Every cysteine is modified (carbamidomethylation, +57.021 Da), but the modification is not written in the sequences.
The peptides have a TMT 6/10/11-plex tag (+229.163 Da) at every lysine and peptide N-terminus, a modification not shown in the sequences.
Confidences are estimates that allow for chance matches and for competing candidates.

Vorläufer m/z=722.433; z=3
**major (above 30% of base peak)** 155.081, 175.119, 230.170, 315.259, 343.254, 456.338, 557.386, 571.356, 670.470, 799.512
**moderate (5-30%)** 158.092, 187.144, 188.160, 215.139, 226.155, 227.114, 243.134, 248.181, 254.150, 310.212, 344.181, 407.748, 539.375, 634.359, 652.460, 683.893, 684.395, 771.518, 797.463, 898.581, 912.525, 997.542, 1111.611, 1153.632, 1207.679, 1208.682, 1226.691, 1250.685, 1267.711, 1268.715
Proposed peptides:
1) LLTLEVPGVAESRPSVLR [very strong, 99%]
Molecular formula: C94[13C]4H170N25[15N]O28
Calculated monoisotopic mass: 2164.2782 Da
Share of listed intensity explained: 89%
Backbone bonds with an ion: 9 of 17
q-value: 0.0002
Protein match: Putative helicase MOV-10 (Mov10, P23249)
Protein positions: 377-394
Organism: Mus musculus
Observed mass: 2164.277 Da
What each peak is:
ion	m/z
int(PG)	155.08
y1-NH3	158.09
y1	175.12
int(LT-CO)	187.14
int(LT)	215.14
tag ion	230.17
int(LE)	243.13
int(VPG)	254.15
a1	315.26
b1	343.25
int(TLE)	344.18
y7^2+	407.75
b2	456.34
b3-H2O	539.38
b3	557.39
y5	571.36
y12^2+	634.36
b4-H2O	652.46
b4	670.47
y13^2+	683.89
y13^2+ isotope	684.40
a5	771.52
y7-NH3	797.46
b5	799.51
b6	898.58
y9-NH3	997.54
y11-NH3	1153.63
y12-NH3	1250.69
y12	1267.71
y12 isotope	1268.72

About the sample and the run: The biological source of the sample is Mus musculus. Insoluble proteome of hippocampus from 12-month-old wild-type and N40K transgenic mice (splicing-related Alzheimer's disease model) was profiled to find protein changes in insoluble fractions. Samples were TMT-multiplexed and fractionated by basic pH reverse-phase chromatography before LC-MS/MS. Experimental condition: run type: fraction series; material: hippocampus; time: 12 months of age; extract: RIPA-insoluble fraction (8 M urea, 2% SDS); tmt mix: wild type and N40K transgenic; fraction: 28. The proteins were cleaved with trypsin. Acquired on Q Exactive HF with HCD.